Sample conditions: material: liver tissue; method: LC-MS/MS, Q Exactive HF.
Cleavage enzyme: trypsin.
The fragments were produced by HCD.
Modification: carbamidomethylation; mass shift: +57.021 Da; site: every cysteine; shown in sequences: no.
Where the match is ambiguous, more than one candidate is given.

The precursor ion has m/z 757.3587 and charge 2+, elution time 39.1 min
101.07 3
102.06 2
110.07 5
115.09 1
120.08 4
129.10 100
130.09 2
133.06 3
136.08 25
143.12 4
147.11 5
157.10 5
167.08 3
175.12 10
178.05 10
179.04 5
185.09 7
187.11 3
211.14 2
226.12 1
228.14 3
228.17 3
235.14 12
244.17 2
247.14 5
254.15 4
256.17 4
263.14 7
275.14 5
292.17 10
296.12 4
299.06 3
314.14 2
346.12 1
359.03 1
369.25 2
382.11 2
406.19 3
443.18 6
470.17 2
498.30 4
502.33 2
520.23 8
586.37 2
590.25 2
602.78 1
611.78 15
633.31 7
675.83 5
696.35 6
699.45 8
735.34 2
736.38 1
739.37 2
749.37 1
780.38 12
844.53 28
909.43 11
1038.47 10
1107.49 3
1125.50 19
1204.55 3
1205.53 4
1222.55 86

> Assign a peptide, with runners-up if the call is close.
YKPSEEFLNACR
Confidence: 0.99

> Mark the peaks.
imm(E) 102.06, imm(F) 120.08, imm(Y) 136.08, int. PS-28 157.10, int. PS-18 167.08, y1 175.12, int. PS 185.09, int. LN 228.14, b2-17 275.14, b2 292.17, int. PSE-18 296.12, int. PSE 314.14, int. SEE 346.12, y3 406.19, int. PSEE 443.18, y4 520.23, int. PSEEF 590.25, y10-18^2+ 602.78, y10^2+ 611.78, y5 633.31, y11^2+ 675.83, y6 780.38, y7 909.43, y8 1038.47, y9-18 1107.49, y9 1125.50, y10-18 1204.55, y10-17 1205.53, y10 1222.55

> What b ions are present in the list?
b2.

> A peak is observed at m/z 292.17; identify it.
The annotation at m/z 292.17 is b2, which stands for the first 2 residues (YK), charge 1+.